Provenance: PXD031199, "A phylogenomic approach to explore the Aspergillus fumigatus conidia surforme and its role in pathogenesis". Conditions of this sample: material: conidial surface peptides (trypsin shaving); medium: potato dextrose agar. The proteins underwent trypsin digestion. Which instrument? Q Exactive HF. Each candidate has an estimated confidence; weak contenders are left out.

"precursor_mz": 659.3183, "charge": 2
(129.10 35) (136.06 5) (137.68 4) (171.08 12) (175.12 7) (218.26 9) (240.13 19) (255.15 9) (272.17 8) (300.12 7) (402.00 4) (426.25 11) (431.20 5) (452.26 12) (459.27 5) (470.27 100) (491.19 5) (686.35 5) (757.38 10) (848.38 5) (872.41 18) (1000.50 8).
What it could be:
#1 STEKDATDPTPR, confident, 99%
Modified residues: none; Elemental formula: C53H88N16O23; Precursor mass error: +0.9 ppm; Bonds covered: 7 of 11; Neutral mass: 1316.622 Da; Order not fixed by the main ion series: S1-E3, T7-D8, P9-T10
Peak identities:
175.12,y1 +R
272.17,y2 +P
470.27,y4 +PT
686.35,y6 +TD
757.38,y7 +A
872.41,y8 +D
1000.50,y9 +K
848.38,b8
255.15,y2-NH3
452.26,y4-H2O
171.08,b2-H2O
300.12,b3-H2O